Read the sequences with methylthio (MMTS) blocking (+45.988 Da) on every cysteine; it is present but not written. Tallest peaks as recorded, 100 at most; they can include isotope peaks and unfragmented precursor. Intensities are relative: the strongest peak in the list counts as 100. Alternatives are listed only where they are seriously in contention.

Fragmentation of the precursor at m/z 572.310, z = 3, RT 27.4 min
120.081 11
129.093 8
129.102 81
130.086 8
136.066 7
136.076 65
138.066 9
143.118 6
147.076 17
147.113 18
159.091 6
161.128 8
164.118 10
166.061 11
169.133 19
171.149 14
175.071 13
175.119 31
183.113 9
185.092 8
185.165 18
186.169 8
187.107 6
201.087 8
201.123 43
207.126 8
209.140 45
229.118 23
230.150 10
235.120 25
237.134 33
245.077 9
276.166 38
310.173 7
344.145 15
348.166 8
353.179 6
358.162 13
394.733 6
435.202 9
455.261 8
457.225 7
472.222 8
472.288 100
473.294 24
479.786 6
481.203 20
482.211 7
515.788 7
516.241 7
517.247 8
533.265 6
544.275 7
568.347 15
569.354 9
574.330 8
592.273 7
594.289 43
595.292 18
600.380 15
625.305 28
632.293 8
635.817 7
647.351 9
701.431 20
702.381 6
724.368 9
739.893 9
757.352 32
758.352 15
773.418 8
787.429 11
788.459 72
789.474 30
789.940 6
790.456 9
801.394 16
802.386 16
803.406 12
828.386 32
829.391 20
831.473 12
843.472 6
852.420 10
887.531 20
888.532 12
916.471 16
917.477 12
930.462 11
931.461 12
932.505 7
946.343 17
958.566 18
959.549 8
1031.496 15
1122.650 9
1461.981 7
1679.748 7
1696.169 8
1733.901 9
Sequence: HVEDIYAVSTKPVTR
Confidence: 99%
Also possible: none
PTMs: none | Monoisotopic mass: 1713.9050 Da | Bonds covered: 11 of 14 | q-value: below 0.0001 | Protein match: Uncharacterized protein LOC103506515 (LOC103506515, A0A3Q0IRV1) | Residues: 590-604 | Species: Diaphorina citri | Precursor neutral mass: 1713.908 Da
Peak assignments: {"136.076": "immonium Y", "175.119": "y_1", "183.113": "int(VT-H2O)", "187.107": "int(VS)", "201.123": "int(VT)", "209.140": "a_2", "229.118": "int(VE)", "230.150": "int(TK)", "237.134": "b_2", "245.077": "int(ED)", "276.166": "y_2", "344.145": "int(VED)", "348.166": "b_3-H2O", "358.162": "int(EDI)", "394.733": "y_7++", "455.261": "y_4-NH3", "457.225": "int(VEDI)", "472.288": "y_4", "473.294": "y_4 13C", "479.786": "y_9++", "481.203": "b_4", "482.211": "b_4 13C", "594.289": "b_5", "595.292": "b_5 13C", "600.380": "y_5", "701.431": "y_6", "739.893": "y_13++", "757.352": "b_6", "758.352": "b_6 13C", "788.459": "y_7", "828.386": "b_7", "829.391": "b_7 13C", "887.531": "y_8", "888.532": "y_8 13C", "958.566": "y_9"}

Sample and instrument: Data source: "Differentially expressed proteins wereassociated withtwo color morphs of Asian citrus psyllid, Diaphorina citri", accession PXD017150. Sample organism: Diaphorina citri. Protease used: trypsin. The instrument was Q Exactive.